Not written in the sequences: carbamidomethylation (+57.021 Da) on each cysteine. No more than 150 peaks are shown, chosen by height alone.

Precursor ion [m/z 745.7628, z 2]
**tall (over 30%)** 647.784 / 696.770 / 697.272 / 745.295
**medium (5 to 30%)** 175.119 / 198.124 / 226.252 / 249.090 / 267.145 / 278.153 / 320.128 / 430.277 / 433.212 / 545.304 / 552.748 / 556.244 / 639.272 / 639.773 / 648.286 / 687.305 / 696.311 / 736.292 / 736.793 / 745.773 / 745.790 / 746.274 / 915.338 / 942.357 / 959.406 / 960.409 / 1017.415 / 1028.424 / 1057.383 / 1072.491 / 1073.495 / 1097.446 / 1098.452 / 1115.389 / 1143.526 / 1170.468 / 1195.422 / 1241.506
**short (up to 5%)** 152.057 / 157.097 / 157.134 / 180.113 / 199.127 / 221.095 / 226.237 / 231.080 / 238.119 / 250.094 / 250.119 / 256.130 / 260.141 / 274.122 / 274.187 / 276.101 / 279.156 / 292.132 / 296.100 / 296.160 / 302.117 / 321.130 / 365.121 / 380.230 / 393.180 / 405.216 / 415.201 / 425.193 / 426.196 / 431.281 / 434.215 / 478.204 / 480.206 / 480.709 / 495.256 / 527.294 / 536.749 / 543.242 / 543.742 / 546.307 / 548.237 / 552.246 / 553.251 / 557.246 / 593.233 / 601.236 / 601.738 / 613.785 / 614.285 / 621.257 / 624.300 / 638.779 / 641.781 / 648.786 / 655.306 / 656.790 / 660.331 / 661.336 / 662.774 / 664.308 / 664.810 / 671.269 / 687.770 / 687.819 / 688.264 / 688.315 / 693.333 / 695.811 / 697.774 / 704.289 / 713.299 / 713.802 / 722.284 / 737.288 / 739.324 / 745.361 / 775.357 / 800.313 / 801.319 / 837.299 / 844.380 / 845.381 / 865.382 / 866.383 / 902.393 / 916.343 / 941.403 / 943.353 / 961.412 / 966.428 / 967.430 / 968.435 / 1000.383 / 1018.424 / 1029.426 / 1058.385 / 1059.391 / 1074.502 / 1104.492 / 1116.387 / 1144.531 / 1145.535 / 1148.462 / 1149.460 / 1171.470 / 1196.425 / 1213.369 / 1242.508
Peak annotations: y2 +MK at 278.153 | y3 +D at 393.180 | y4 +Y at 556.244 | y5 +D at 671.269 | y6 +E at 800.313 | y7 +D at 915.338 | y8 +L at 1028.424 | y9 +S[+79.9663] at 1195.422 | b2 +S[+79.9663]K at 296.100 | b9 at 1213.369 | y2-18 at 260.141 | y9-98 at 1097.446 | b2-98 at 198.124 | b3-98 at 365.121 | b4-98 at 478.204 | b5-98 at 593.233 | b7-98 at 837.299 | b9-98 at 1115.389 | precursor-98^2 at 696.770 | b2-98 M+1 at 199.127 | y2 M+1 at 279.156 | y4 M+1 at 557.246 | precursor-98^2 M+1 at 697.272 | precursor-98^2 M+2 at 697.774 | y6 M+1 at 801.319 | y7 M+1 at 916.343 | y8 M+1 at 1029.426 | y9-98 M+1 at 1098.452 | b9-98 M+1 at 1116.387 | y9 M+1 at 1196.425
Plausible peptides:
1. S[+79.9663]KS[+79.9663]LDEDYDMK, 0.99
Mods: phosphorylation on S1 and phosphorylation on S3; Calculated mass: 1489.5085 Da; Mass error: +1.7 ppm; Cleavages seen: 8 of 10; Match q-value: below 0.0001; Observed mass: 1489.511 Da; Order not fixed by the main ion series: S1-K2, M10-K11

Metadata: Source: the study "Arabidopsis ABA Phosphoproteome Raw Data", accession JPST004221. The sample was sourced from Arabidopsis thaliana. Experimental condition: strain: Col-0; genotype: wild type; material: root; treatment: abscisic acid (ABA); dose: 50 µM; time: 0 min; extract: phosphopeptide enrichment (HAMMOC). Proteins were digested with trypsin. Acquisition details: instrument Q Exactive, fragmentation HCD.